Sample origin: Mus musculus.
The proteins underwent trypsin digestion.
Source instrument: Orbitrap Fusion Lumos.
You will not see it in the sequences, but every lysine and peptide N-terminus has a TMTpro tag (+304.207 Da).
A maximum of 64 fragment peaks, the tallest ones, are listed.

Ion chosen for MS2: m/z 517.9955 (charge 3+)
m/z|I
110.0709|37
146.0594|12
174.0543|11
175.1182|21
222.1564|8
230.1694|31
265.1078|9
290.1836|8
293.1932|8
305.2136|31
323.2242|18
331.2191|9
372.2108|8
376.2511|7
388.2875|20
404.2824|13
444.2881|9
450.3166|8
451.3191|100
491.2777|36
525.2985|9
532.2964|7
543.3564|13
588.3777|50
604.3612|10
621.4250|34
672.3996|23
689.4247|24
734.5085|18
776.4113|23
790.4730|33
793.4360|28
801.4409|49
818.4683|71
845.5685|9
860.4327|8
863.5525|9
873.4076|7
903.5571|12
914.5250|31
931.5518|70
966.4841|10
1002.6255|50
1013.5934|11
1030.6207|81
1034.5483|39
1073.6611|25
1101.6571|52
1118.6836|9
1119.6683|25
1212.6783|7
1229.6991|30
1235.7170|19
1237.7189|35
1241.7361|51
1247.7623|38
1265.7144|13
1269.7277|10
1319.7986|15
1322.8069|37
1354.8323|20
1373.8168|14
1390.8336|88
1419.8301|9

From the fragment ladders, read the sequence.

Precursor neutral mass is 1550.965 Da (m/z 517.9955, charge state 3+).

y ions: C-terminus first, starting mass water plus a proton (19.018):
y1 451.3191: +432.3013 = K(+304.21)
y3 621.4250: +170.1059 = a gap (could be A + V, or G + L/I, in either order)
y4 734.5085: +113.0835 = L/I
y5 863.5525: +129.0440 = E
Delta mass, final y ion to intact peptide (MH+): 688.42 = a stretch that the mass alone does not identify

Start at 1.007 (a proton) and follow the b series from the N-terminus:
b(n) 689.4247: +688.4174 = a stretch that the mass alone does not identify
b(n) 818.4683: +129.0436 = E
b(n) 931.5518: +113.0835 = L/I
b(n) 1030.6207: +99.0689 = V
b(n) 1101.6571: +71.0364 = A
From: last b ion; to: whole peptide (MH+ - H2O); difference: 432.30 = K(+304.21)

So far the sequence reads <688.4174>ELVAK, with masses in place of the unread parts. Leu and Ile weigh the same, so both are written L.

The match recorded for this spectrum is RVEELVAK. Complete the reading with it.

688.4174 Da is [TMTpro]-RVE, whose residues add up to 688.419.
Calculated mass 1550.964 Da; observed 1550.965 Da.

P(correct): 0.99
Identified fragments: 305.21 (intact tag), 451.32 (y1), 543.36 (b2-NH3), 621.43 (y3), 672.40 (b3-NH3), 689.42 (b3), 734.51 (y4), 790.47 (a4), 801.44 (b4-NH3), 818.47 (b4), 863.55 (y5), 903.56 (a5), 914.53 (b5-NH3), 931.55 (b5), 1002.63 (a6), 1013.59 (b6-NH3), 1030.62 (b6), 1073.66 (a7), 1101.66 (b7)